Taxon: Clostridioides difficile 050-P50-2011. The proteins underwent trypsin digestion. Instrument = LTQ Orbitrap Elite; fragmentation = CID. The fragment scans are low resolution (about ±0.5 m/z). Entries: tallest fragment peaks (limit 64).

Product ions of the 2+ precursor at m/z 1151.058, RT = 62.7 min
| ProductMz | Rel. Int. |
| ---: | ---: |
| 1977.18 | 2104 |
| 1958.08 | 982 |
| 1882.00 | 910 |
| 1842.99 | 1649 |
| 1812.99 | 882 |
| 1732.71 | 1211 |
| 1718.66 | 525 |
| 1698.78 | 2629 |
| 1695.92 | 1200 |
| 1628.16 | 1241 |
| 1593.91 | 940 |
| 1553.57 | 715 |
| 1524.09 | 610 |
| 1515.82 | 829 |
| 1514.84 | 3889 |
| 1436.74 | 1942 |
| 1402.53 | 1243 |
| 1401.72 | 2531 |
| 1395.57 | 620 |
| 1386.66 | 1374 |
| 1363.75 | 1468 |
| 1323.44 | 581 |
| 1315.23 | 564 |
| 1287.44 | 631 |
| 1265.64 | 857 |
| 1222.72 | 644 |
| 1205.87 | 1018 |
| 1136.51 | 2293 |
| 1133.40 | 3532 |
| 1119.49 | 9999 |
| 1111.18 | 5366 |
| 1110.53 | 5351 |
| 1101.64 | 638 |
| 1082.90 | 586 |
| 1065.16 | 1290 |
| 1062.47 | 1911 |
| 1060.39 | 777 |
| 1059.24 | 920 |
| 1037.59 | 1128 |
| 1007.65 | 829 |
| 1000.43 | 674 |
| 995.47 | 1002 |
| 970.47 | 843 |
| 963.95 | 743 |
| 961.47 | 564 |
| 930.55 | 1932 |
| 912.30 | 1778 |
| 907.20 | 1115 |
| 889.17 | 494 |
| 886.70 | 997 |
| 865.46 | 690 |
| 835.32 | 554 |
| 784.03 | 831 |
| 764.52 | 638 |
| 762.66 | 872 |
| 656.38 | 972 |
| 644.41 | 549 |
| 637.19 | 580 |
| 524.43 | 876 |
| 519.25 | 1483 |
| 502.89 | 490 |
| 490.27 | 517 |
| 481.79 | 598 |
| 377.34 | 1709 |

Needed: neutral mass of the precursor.
Neutral mass: 2300.101 Da; formula: (m/z − 1.00728) × 2.

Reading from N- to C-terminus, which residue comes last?
Arginine (R).

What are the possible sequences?
NLM(+15.99)DLAIIHKTEEEEAADSR [high]

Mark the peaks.
1119.49,y(10)-NH3
1514.84,y(13)
1698.78,y(15)
1401.72,y(12)
1136.51,y(10)
377.34,y(3)
519.25,y(5)
1402.53,y(12) isotope
1037.59,b(9)
656.38,b(6)-H2O
1515.82,y(13) isotope
963.95,y(17) 2+
1395.57,b(12)
490.27,b(4)

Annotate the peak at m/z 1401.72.
The ion observed at m/z 1401.72 is y(12). It represents the last 12 residues (HKTEEEEAADSR), charge 1+.

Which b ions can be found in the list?
b4, b9 and b12.

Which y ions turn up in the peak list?
y3, y5, y10, y12, y13, y15 and y17.